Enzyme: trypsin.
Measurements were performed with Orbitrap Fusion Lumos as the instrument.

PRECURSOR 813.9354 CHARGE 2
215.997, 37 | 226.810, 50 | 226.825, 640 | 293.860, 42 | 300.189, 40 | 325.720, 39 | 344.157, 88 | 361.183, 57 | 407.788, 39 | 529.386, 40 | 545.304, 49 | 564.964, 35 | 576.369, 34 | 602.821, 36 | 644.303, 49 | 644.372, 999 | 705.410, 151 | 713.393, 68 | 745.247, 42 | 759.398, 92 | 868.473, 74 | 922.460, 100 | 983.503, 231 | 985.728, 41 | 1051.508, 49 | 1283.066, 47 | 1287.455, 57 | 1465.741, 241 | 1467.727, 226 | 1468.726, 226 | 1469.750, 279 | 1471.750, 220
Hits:
- (+304.21)-GTIEYN(+0.98)VALGER - 99%
Modified residues: a TMTpro tag on the N-terminus and deamidation on N6
Formula: C65[13C]7H116N16[15N]2O24
Cleavages seen: 6 of 11
Organism: Bdellovibrio bacteriovorus
Residues whose order the peaks leave open: G1-I3, A8-L9, G10-R12
Identified fragments:
215.997, 37 (?) | 226.810, 50 (?) | 226.825, 640 (?) | 293.860, 42 (?) | 300.189, 40 (?) | 325.720, 39 (?) | 344.157, 88 (y3-NH3) | 361.183, 57 (y3) | 407.788, 39 (?) | 529.386, 40 (?) | 545.304, 49 (y5) | 564.964, 35 (?) | 576.369, 34 (b3) | 602.821, 36 (?) | 644.303, 49 (?) | 644.372, 999 (y6) | 705.410, 151 (b4) | 713.393, 68 (?) | 745.247, 42 (?) | 759.398, 92 (y7) | 868.473, 74 (b5) | 922.460, 100 (y8) | 983.503, 231 (b6) | 985.728, 41 (?) | 1051.508, 49 (y9) | 1283.066, 47 (?) | 1287.455, 57 (?) | 1465.741, 241 (?) | 1467.727, 226 (?) | 1468.726, 226 (?) | 1469.750, 279 (?) | 1471.750, 220 (?)